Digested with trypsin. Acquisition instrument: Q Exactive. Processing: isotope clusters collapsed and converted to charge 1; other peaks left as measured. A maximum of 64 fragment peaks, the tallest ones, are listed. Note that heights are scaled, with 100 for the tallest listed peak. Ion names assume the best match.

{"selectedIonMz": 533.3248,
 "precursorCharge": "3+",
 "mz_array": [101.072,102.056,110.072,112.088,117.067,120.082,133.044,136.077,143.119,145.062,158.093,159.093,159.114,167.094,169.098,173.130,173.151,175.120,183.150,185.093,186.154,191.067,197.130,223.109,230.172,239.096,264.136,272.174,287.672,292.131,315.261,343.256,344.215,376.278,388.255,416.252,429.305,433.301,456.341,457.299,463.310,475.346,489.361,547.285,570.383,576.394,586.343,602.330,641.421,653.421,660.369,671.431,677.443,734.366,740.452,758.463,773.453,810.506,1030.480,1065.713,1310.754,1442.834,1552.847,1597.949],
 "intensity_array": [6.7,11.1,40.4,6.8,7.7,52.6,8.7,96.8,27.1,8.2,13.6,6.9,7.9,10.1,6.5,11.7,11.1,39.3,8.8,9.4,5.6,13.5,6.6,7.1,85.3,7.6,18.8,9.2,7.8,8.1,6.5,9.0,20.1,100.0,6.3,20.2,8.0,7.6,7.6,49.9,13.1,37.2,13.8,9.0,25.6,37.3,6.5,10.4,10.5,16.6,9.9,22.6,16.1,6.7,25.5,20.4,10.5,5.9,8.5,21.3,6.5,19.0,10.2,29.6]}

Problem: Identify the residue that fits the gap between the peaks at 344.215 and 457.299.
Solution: The two peaks differ by 113.084; this matches leucine or isoleucine (L/I), residue mass 113.084.

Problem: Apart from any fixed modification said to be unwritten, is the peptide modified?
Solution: Yes, the peptide bears a TMT 6/10/11-plex tag on the N-terminus and a TMT 6/10/11-plex tag on K10.

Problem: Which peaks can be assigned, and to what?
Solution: 376.278 = y1 +K(+229.16); 475.346 = y2 +V; 576.394 = y3 +T; 677.443 = y4 +T; 344.215 = b1 +(+229.16)-N; 457.299 = b2 +L; 570.383 = b3 +I; 671.431 = b4 +T; 758.463 = b5 +S; 653.421 = b4-H2O; 740.452 = b5-H2O; 429.305 = a2; 136.077 = Imm-Y; 230.172 = whole tag

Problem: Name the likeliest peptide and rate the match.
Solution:
1) (+229.16)-NLITSYTTVK(+229.16) [very strong, 99%]

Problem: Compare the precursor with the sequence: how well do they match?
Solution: Theoretical m/z = 533.3237, thus error = +2.1 ppm.

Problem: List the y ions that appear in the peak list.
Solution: y1, y2, y3 and y4.